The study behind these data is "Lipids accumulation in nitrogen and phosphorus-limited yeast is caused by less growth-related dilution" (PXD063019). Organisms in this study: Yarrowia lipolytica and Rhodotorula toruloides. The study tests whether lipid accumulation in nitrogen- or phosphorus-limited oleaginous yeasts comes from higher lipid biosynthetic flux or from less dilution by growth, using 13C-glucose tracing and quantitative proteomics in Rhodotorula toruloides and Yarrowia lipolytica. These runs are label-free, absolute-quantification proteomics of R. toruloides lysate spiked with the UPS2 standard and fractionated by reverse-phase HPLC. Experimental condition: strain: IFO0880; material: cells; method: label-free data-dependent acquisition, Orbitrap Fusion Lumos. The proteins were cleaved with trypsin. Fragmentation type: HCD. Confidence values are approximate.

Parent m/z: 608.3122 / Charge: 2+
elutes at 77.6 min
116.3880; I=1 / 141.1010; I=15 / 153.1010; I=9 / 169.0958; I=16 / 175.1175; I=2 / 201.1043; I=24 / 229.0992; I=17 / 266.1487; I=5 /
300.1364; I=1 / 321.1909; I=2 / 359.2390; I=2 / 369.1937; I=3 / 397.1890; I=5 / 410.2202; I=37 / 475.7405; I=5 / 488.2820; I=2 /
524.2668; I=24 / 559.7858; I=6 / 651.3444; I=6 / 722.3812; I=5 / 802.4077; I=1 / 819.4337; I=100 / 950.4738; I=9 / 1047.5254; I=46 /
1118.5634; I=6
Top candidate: PAPMPAYEALR
How sure: 99%
Mods: none
Molecular formula: C55H86N14O15S
Theoretical neutral mass: 1214.6118 Da
Precursor error: -1.6 ppm
Backbone bonds with an ion: 9 of 10
Measured neutral mass: 1214.610 Da
Termini: one end was not made by the enzyme
Peak identities: 819.43: y7, 1047.53: y9, 410.22: y7(2+), 524.27: y9(2+), 201.10: PM-CO internal, 229.10: PM internal, 169.10: b2, 141.10: a2, 950.47: y8, 1118.56: y10, 559.79: y10(2+), 651.34: y5, 266.15: b3, 722.38: y6, 397.19: b4, 475.74: y8(2+), 369.19: a4, 359.24: y3, 488.28: y4, 175.12: y1, 802.41: y7-NH3, 300.14: APM internal